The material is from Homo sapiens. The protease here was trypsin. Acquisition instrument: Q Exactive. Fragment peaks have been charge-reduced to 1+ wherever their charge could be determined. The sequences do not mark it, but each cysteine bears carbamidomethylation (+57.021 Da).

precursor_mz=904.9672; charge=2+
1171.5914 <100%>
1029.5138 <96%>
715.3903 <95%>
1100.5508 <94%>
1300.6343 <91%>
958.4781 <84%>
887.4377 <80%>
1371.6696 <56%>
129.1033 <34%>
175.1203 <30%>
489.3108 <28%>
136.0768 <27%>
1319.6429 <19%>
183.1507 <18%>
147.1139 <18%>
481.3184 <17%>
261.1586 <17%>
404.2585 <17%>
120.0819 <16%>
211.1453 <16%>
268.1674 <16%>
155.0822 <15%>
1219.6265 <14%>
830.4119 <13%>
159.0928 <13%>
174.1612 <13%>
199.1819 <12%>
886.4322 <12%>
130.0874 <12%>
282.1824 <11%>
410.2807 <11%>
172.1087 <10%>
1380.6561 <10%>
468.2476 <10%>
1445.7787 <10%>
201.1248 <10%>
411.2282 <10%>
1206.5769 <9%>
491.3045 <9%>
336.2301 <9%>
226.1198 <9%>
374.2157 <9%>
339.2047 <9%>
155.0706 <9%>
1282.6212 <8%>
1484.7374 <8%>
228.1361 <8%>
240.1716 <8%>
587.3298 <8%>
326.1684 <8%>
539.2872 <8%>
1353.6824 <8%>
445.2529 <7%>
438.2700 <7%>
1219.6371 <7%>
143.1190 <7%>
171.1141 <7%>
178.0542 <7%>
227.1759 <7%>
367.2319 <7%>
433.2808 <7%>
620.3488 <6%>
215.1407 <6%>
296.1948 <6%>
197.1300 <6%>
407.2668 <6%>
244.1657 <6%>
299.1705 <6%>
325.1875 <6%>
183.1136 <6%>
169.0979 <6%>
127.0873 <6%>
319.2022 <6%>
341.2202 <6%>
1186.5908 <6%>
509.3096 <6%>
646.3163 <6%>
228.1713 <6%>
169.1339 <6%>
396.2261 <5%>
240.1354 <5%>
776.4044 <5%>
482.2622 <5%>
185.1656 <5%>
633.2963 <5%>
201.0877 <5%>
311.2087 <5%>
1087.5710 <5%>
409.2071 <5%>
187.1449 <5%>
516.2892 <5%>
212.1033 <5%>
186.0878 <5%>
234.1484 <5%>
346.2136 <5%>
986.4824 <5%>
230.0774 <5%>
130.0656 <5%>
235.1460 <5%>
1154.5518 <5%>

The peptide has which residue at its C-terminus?
R, arginine.

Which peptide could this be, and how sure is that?
GLGPLAEAAAAGDGAAAAGAAR (confidence 0.99)

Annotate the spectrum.
127.0873 (internal-GP-28), 143.1190 (a2), 155.0822 (internal-GP), 171.1141 (b2), 175.1203 (y1), 183.1507 (internal-PL-28), 201.0877 (internal-AE), 211.1453 (internal-PL), 228.1361 (b3), 230.0774 (internal-GDG), 268.1674 (internal-LGP), 282.1824 (internal-PLA), 325.1875 (b4), 339.2047 (internal-GPLA), 374.2157 (y4), 410.2807 (a5), 411.2282 (internal-PLAE), 438.2700 (b5), 445.2529 (y5), 481.3184 (a6), 482.2622 (internal-PLAEA), 491.3045 (b6-18), 509.3096 (b6), 516.2892 (y6), 587.3298 (y7), 620.3488 (b7-18), 715.3903 (y9), 830.4119 (y10), 887.4377 (y11), 958.4781 (y12), 1029.5138 (y13), 1100.5508 (y14), 1154.5518 (y15-17), 1171.5914 (y15), 1282.6212 (y16-18), 1300.6343 (y16), 1371.6696 (y17), 1484.7374 (y18)

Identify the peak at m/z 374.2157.
m/z 374.2157 represents y4, namely the last 4 residues (GAAR), charge 1+.

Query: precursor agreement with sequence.
The m/z calculates to 904.9661, so the error is +1.2 ppm.

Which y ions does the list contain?
y1, y4, y5, y6, y7, y9, y10, y11, y12, y13, y14, y15, y16, y17 and y18.